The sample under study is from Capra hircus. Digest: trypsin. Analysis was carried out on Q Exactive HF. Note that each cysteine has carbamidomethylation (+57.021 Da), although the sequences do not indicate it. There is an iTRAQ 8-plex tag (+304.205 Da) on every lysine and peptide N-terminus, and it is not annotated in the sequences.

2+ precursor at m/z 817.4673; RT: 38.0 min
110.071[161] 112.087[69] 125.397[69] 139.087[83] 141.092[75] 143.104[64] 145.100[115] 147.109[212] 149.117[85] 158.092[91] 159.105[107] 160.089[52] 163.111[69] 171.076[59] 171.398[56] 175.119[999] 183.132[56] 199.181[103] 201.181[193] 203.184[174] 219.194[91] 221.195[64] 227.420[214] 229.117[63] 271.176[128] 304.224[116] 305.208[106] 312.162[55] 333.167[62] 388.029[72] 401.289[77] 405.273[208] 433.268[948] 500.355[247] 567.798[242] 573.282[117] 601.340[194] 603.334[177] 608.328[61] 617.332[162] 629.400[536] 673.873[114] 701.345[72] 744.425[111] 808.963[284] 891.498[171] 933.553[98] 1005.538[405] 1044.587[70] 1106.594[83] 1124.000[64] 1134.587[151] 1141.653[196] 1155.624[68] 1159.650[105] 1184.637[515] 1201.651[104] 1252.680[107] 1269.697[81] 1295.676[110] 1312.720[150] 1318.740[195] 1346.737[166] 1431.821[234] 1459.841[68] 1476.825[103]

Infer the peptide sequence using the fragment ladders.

Since the precursor at m/z 817.4673 has charge 2+, its neutral mass is 1632.920 Da.

The y ions, taken from the C-terminus, build up from water plus a proton (19.018):
y1 175.119: +156.101 = R
y3 401.289: +226.170 = a mass that would fit L/I + L/I
y4 500.355: +99.066 = V
y5 629.400: +129.045 = E
y6 744.425: +115.025 = D
y7 891.498: +147.073 = F
The gap from the last y ion to the whole peptide (MH+) is 742.43, which corresponds to a gap, not read here

We read the b series from the N-terminus, starting from a proton (1.007):
b1 433.268: +432.261 = Q with the terminal +304.21
b(n) 1005.538: +572.270 = a gap, not read here
b(n) 1134.587: +129.049 = E
b(n) 1346.737: +212.150 = a gap, perhaps L/I + V
b(n) 1459.841: +113.104 = L/I
What remains between the final b ion and the whole peptide (MH+, less water)? 156.08 = R

b 433.268 plus y 891.498 differs from the neutral mass plus two protons by 310.17 = a gap, not read here
b 1346.737 plus y 401.289 differs from the neutral mass plus two protons by 113.09 = L/I

Combined: Q[310.17]FDEVLLR. These steps give only the mass of each gap. Each L may be isoleucine.

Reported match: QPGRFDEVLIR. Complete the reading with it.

PGR accounts for the 310.17 gap (calc. 310.175).
The peptide's calculated mass is 1632.925 Da.

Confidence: 99%
Fragment assignments: 112.087 = R-NH3 immonium | 158.092 = y1-NH3 | 175.119 = y1 | 229.117 = int(EV) | 271.176 = y2-NH3 | 401.289 = y3 | 405.273 = a1 | 433.268 = b1 | 500.355 = y4 | 567.798 = b7²⁺ | 573.282 = int(PGRFD) | 601.340 = y10²⁺ | 608.328 = b8-H2O²⁺ | 617.332 = b8²⁺ | 629.400 = y5 | 673.873 = b9²⁺ | 744.425 = y6 | 808.963 = p-NH3²⁺ | 891.498 = y7 | 1005.538 = b6 | 1106.594 = a7 | 1134.587 = b7 | 1184.637 = y10-NH3 | 1318.740 = a9 | 1346.737 = b9 | 1431.821 = a10 | 1459.841 = b10